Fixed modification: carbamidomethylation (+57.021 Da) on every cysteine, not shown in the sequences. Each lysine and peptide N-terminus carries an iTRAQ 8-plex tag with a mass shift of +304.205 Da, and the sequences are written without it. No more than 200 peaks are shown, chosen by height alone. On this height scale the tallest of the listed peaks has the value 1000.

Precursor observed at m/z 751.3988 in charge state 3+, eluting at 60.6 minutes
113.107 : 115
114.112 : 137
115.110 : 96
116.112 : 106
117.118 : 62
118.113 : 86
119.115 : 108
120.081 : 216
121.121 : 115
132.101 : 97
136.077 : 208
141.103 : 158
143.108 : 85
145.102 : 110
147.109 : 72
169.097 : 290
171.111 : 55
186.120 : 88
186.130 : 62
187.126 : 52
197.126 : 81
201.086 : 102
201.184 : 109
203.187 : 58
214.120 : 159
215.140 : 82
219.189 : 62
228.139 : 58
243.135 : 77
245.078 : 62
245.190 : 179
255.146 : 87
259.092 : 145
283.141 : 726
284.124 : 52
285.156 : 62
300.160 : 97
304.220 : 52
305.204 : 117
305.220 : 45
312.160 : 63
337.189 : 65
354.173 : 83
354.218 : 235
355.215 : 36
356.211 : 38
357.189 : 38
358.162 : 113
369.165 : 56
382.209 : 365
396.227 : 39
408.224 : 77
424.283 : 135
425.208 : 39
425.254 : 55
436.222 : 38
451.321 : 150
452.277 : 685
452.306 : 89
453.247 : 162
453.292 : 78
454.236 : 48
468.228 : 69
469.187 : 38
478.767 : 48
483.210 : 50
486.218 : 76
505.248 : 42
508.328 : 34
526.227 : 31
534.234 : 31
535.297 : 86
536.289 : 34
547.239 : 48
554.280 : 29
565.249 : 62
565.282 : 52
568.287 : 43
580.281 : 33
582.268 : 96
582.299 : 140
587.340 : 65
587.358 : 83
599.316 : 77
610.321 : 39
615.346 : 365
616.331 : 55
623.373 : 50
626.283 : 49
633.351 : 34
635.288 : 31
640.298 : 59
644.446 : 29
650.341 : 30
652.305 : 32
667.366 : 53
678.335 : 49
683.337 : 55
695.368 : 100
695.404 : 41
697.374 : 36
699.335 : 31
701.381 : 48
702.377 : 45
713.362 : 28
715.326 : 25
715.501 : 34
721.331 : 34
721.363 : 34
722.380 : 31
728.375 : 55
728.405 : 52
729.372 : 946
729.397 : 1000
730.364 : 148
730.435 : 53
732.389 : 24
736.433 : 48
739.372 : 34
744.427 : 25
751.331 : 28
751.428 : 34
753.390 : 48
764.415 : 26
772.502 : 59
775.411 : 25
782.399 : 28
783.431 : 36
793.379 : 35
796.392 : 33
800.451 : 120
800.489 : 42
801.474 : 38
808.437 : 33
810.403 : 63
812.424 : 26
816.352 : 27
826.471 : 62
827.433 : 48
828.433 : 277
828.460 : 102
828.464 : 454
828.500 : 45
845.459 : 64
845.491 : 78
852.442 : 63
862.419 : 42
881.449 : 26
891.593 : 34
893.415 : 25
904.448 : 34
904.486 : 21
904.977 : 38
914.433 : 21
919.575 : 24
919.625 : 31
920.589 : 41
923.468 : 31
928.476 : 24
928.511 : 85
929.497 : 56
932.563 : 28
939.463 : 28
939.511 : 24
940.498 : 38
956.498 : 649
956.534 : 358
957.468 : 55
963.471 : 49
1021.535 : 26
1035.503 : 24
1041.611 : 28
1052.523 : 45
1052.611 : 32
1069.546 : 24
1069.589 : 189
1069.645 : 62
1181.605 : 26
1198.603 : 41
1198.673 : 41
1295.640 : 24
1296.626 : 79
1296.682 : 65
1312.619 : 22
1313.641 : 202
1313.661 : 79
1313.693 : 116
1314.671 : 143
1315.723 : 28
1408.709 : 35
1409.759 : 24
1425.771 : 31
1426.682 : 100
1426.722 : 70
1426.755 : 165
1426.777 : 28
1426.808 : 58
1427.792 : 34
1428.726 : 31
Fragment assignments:
| m/z | ion |
|---|---|
| 132.101 | y1 +L |
| 245.190 | y2 +L |
| 826.471 | y8 |
| 1296.682 | y12 |
| 452.277 | b1 +F |
| 615.346 | b2 +Y |
| 729.397 | b3 +N |
| 828.460 | b4 +V |
| 956.498 | b5 +Q |
| 1069.589 | b6 +I |
| 1313.661 | b8 +ED |
| 1426.755 | b9 +L |
| 356.211 | y3-H2O |
| 1181.605 | b7-NH3 |
| 1295.640 | b8-H2O |
| 1296.626 | b8-NH3 |
| 424.283 | a1 |
| 587.358 | a2 |
| 701.381 | a3 |
| 283.141 | internal PAN |
| 285.156 | internal ANV |
| 358.162 | internal IED |
| 382.209 | internal PANV |
| 396.227 | internal LPAN |
| 453.247 | internal PANVA |
| 486.218 | internal QIED |
| 136.077 | imm(Y) |
| 113.107 | reporter |
| 114.112 | reporter |
| 115.110 | reporter |
| 116.112 | reporter |
| 117.118 | reporter |
| 118.113 | reporter |
| 119.115 | reporter |
| 121.121 | reporter |
Leading candidate: FYNVQIEDLPANVAELL
Estimated probability: 0.99
Mods: only the fixed ones | Chemical formula: C97[13C]7H162N23[15N]O31 | Calculated monoisotopic mass: 2251.2043 Da | Matched intensity: 37% | Source protein: Helicase C-terminal domain-containing protein (Ahy_B01g054961, A0A445AUL4) | Order not fixed by the main ion series: E7-D8, P10-E15

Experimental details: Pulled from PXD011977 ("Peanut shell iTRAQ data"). The biological source of the sample is Arachis hypogaea. Sample details: run type: fraction series; material: shell; extract: high-pH reversed-phase peptide fraction; itraq channels: mixed treatment conditions. Digestion was done with trypsin. Spectra from TripleTOF 5600.